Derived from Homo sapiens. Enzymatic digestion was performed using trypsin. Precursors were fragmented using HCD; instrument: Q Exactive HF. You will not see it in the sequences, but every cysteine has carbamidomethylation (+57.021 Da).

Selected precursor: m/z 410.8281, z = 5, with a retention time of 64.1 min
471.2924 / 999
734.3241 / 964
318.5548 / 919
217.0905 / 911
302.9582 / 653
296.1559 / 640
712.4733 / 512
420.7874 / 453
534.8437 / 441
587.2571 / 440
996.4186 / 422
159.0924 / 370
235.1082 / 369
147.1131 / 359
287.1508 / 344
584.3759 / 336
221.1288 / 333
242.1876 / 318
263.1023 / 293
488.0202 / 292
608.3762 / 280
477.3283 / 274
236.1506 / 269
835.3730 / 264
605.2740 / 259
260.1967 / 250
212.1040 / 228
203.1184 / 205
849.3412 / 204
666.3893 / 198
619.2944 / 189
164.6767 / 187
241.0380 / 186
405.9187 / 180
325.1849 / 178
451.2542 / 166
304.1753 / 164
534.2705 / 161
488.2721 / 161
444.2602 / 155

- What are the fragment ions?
  y4 471.2924
y8^3+ 318.5548
y6 712.4733
y7^2+ 420.7874
y9^2+ 534.8437
int(REWD) 587.2571
imm(W) 159.0924
int(DF-CO) 235.1082
y1 147.1131
y5 584.3759
a2 221.1288
y2-H2O 242.1876
int(DF) 263.1023
y10^2+ 608.3762
y8^2+ 477.3283
y4^2+ 236.1506
b6 835.3730
y2 260.1967
int(PN) 212.1040
b3^2+ 203.1184
int(FREW) 619.2944
y10^3+ 405.9187
int(LPN) 325.1849
int(FR) 304.1753
b4 534.2705
y11^3+ 444.2602

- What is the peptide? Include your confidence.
  TFREWDFDLKKLPNIK
Reliability: 0.99
Next best: n/a

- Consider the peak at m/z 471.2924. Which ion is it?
  Peak m/z 471.2924 -> y4: the last 4 residues (PNIK), charge 1+.